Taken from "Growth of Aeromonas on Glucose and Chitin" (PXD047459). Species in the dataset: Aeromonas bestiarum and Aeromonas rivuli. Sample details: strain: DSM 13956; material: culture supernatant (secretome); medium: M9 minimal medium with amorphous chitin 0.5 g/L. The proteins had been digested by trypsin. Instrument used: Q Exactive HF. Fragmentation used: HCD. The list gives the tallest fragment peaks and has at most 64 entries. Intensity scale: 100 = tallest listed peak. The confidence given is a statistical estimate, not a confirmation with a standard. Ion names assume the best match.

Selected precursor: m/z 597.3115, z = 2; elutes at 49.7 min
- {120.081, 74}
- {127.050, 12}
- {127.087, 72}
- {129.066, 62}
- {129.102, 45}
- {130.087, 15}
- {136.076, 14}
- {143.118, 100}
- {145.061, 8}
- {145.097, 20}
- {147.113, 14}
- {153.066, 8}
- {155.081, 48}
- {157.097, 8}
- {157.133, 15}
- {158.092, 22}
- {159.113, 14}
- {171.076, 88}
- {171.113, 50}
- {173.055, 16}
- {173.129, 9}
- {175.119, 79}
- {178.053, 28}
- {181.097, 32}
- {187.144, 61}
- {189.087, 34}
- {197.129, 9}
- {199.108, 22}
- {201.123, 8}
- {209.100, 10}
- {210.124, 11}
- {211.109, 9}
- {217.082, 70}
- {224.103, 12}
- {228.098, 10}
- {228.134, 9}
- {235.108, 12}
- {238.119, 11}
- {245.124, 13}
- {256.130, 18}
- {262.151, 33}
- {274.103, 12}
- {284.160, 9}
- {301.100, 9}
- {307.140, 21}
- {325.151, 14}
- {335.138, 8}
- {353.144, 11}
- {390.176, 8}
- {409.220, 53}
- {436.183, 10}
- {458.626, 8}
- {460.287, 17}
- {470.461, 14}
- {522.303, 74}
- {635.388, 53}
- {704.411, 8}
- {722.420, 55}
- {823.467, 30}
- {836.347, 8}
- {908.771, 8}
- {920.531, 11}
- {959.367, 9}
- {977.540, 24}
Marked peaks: 175.119 -> y1+, 262.151 -> y2+, 409.220 -> y3+, 522.303 -> y4+, 635.388 -> y5+, 722.420 -> y6+, 823.467 -> y7+, 977.540 -> y9+, 217.082 -> b2+, 274.103 -> b3+, 158.092 -> y1-NH3+, 245.124 -> y2-NH3+, 704.411 -> y6-H2O+, 353.144 -> b4-H2O+, 189.087 -> a2+, 238.119 -> internal-GPT-H2O, 256.130 -> internal-GPT, 120.081 -> imm. F
What it could be:
  TDGPTSLIFSR, probability 99%
PTMs: none | Calculated mass: 1192.6088 Da | Error: -0.3 ppm | Share of listed intensity explained: 40% | Backbone bonds with an ion: 9 of 10 | Measured neutral mass: 1192.608 Da